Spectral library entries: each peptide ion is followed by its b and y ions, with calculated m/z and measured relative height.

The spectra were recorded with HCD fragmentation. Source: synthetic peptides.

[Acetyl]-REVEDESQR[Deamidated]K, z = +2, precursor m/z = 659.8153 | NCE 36
147.113(66) y1
199.119(12) b1
304.198(9) y2
328.162(5) b2
400.675(3) b6(2+)
427.230(13) b3
444.191(3) b7(2+)
519.289(2) y4
556.273(31) b4
671.299(100) b5
800.342(67) b6
887.374(44) b7
1015.433(64) b8

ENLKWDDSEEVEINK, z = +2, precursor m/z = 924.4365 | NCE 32
147.113(20) y1
244.093(100) b2
261.156(84) y2
357.177(28) b3
374.240(38) y3
485.272(17) b4
503.282(41) y4
602.351(22) y5
623.765(8) b10(2+)
671.351(16) b5
673.299(4) b11(2+)
731.393(9) y6
737.820(4) b12(2+)
746.352(18) y12(2+)
802.894(4) y13(2+)
851.384(2) b14(2+)
860.436(10) y7
901.405(6) b7
947.468(16) y8
988.437(4) b8
1062.495(16) y9
1117.480(5) b9
1177.522(38) y10
1246.522(14) b10
1345.591(10) b11
1363.601(59) y11
1474.633(7) b12
1491.696(11) y12

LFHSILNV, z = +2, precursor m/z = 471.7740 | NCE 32
118.086(66) y1
232.129(54) y2
299.671(3) b5(2+)
345.213(3) y3
398.219(79) b3
413.235(2) b7(2+)
485.251(100) b4
598.335(95) b5
711.419(59) b6
825.462(20) b7